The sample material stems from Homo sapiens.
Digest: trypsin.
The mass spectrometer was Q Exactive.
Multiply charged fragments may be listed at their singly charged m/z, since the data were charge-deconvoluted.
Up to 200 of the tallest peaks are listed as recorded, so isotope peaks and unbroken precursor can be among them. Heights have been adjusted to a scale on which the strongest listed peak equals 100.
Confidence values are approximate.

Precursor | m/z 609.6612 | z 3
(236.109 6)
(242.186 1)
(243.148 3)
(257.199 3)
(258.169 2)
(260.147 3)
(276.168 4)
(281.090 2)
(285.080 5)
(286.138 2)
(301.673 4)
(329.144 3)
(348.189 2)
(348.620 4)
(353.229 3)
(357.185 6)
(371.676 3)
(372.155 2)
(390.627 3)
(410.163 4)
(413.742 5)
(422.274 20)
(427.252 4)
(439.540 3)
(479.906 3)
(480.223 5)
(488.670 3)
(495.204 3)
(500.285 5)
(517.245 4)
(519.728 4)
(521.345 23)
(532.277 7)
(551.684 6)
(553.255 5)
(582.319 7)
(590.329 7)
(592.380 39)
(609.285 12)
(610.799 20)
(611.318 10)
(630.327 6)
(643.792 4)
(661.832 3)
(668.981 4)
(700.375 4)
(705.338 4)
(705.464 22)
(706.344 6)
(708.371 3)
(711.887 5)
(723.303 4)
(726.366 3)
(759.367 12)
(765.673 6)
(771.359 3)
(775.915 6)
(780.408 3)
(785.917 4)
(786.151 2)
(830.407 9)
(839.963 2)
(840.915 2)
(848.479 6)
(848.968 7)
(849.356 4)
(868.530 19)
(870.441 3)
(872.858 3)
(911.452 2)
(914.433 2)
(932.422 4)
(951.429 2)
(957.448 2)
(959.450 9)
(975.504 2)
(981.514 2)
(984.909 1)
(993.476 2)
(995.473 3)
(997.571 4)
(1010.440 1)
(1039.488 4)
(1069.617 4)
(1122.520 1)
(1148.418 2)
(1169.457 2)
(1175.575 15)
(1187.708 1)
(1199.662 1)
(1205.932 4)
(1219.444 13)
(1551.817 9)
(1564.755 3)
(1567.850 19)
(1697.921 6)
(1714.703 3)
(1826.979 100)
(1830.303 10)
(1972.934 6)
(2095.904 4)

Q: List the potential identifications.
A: MKQELEAEYLAVFKK (confident)

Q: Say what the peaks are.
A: 257.199 -> y2-18, 260.147 -> b2, 348.189 -> internal YLA, 371.676 -> b6-17^2, 422.274 -> y3, 480.223 -> b8^2, 517.245 -> b4, 521.345 -> y4, 553.255 -> b9-17^2, 590.329 -> y10-18^2, 592.380 -> y5, 630.327 -> b5, 705.464 -> y6, 711.887 -> y12-17^2, 759.367 -> b6, 775.915 -> y13-17^2, 830.407 -> b7, 839.963 -> y14-17^2, 848.479 -> y14^2, 868.530 -> y7, 959.450 -> b8, 997.571 -> y8, 1122.520 -> b9, 1567.850 -> y13, 1826.979 -> precursor

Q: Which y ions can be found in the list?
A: y3, y4, y5, y6, y7, y8, y13 and y14.

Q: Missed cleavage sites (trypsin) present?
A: Yes; the enzyme missed 2, after K2 and K14.

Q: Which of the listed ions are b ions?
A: b2, b4, b5, b6, b7, b8 and b9.